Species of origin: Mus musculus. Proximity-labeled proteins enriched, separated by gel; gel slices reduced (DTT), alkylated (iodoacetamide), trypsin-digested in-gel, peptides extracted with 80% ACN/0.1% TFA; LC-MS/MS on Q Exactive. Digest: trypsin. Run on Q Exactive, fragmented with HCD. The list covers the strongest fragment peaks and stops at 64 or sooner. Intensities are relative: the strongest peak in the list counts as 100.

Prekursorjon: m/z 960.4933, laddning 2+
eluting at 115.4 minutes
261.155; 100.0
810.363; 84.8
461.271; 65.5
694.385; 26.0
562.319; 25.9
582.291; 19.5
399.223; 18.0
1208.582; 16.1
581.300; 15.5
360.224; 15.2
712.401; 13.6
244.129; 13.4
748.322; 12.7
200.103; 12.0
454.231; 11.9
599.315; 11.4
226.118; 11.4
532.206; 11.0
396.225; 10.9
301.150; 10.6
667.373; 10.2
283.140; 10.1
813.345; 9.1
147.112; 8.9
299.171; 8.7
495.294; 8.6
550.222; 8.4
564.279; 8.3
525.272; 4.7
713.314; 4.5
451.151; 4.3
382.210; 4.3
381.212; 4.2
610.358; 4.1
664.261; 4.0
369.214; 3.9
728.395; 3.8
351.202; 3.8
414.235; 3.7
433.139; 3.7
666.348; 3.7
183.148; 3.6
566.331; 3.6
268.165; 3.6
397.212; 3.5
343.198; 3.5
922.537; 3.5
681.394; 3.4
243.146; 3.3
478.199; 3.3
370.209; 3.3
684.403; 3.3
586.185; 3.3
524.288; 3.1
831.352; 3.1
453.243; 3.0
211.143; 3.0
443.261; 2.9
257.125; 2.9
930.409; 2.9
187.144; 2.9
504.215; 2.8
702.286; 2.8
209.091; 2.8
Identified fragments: 147.112 is y1, 183.148 is LP-CO internal, 200.103 is b2, 211.143 is LP internal, 243.146 is y2-H2O, 244.129 is y2-NH3, 261.155 is y2, 268.165 is GLP internal, 283.140 is b3-H2O, 299.171 is LGAG internal, 301.150 is b3, 343.198 is y3-NH3, 360.224 is y3, 396.225 is b4-H2O, 397.212 is b4-NH3, 399.223 is PIST internal, 414.235 is b4, 443.261 is y4-H2O, 451.151 is TPC(+47.98)T internal, 453.243 is b5-H2O, 454.231 is b5-NH3, 461.271 is y4, 524.288 is b6-H2O, 525.272 is b6-NH3, 562.319 is y5, 581.300 is b7-H2O, 582.291 is b7-NH3, 599.315 is b7, 664.261 is PC(+47.98)TTVN internal, 684.403 is a8, 694.385 is b8-H2O, 712.401 is b8, 713.314 is y6, 810.363 is y7, 922.537 is b10, 1208.582 is y11
Best match: QATLGAGLPISTPC(+47.98)TTVNK
Confidence: 90%
Modifications: trioxidation on C14
Molecular formula: C80H138N22O30S
Error: +2.6 ppm
Explained intensity: 79%
Bonds covered: 13 of 18
Measured neutral mass: 1918.972 Da
Residues the ladder does not order: Q1-A2, G5-G7, P9-I10, S11-T12